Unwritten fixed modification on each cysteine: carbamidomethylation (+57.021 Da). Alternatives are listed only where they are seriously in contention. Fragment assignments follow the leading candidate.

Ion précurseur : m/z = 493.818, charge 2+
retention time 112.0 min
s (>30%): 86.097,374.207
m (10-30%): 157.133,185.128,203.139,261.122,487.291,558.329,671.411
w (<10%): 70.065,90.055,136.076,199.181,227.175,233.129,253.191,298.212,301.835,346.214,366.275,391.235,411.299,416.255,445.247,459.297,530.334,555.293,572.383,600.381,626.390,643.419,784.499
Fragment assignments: 90.055 is y1 +A, 203.139 is y2 +L, 185.128 is b2 +AI, 298.212 is b3 +L, 558.329 is b5 +PY, 671.411 is b6 +L, 784.499 is b7 +L, 411.299 is y4-H2O, 157.133 is a2, 530.334 is a5, 643.419 is a6, 199.181 is int IL-CO, 227.175 is int IL, 233.129 is int PY-CO, 261.122 is int PY, 374.207 is int LPY, 487.291 is int ILPY, 70.065 is P immonium, 86.097 is L/I immonium, 136.076 is Y immonium
Putative peptide: AILPYLLLA (confidence 0.99)
Modifications: none; Formula: C50H83N9O11; Monoisotopic mass: 985.6212 Da; Share of listed intensity explained: 89%; Backbone bonds with an ion: 6 of 8; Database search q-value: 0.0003; Organism: Sordaria macrospora; Specificity: one end was not made by the enzyme

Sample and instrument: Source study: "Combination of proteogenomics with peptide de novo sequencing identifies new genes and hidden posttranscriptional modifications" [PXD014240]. This one is from Sordaria macrospora. The sample: strain: R19027 (wild type); genotype: wild type; genome: PRJNA391581; material: mycelium; time: 7 days; medium: BMM liquid medium; method: trypsin digestion, pH 8. The digesting enzyme was trypsin.